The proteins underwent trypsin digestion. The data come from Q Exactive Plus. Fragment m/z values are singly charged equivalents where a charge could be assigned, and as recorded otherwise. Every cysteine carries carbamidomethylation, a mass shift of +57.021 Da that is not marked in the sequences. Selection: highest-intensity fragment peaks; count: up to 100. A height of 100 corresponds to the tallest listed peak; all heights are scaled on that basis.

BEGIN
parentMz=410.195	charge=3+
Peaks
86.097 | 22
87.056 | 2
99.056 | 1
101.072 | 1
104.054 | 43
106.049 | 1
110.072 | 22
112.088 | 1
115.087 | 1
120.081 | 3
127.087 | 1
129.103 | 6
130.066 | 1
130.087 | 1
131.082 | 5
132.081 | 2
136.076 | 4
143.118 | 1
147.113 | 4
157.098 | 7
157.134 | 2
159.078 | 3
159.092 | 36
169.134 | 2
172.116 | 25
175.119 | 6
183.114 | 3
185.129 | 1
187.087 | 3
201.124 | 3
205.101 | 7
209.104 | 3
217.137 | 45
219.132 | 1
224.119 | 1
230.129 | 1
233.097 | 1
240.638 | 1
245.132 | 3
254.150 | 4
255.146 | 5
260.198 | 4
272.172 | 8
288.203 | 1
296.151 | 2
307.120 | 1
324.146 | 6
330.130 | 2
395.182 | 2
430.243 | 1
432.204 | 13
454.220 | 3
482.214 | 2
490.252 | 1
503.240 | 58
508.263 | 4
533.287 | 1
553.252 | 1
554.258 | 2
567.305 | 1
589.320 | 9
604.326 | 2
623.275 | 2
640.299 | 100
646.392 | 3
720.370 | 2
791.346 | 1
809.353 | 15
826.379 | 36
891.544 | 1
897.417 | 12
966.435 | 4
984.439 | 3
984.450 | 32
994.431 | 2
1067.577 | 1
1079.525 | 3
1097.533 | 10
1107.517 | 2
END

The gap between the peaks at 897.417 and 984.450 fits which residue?
Gap: 87.033 | Match: serine (S) | Residue mass: 87.032

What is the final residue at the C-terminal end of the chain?
Arginine, i.e. R.

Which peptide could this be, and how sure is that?
MLSAWHACPR
Posterior probability: 0.99

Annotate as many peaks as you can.
86.097  L/I immonium
104.054  M immonium
110.072  H immonium
112.088  R-NH3 immonium
131.082  internal SA-CO
159.078  internal SA
159.092  W immonium
175.119  y(1)
183.114  internal LS-H2O
201.124  internal LS
209.104  internal HA
217.137  a(2)
245.132  b(2)
255.146  y(2)-NH3
272.172  y(2)
296.151  internal WH-CO
324.146  internal WH
395.182  internal AWH
432.204  y(3)
482.214  internal SAWH
503.240  y(4)
623.275  y(5)-NH3
640.299  y(5)
809.353  y(6)-NH3
826.379  y(6)
897.417  y(7)
966.435  y(8)-H2O
984.450  y(8)
1079.525  y(9)-H2O
1097.533  y(9)

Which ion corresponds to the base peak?
The peak at m/z 640.299 belongs to y(5), i.e. the last 5 residues (HACPR), charge 1+.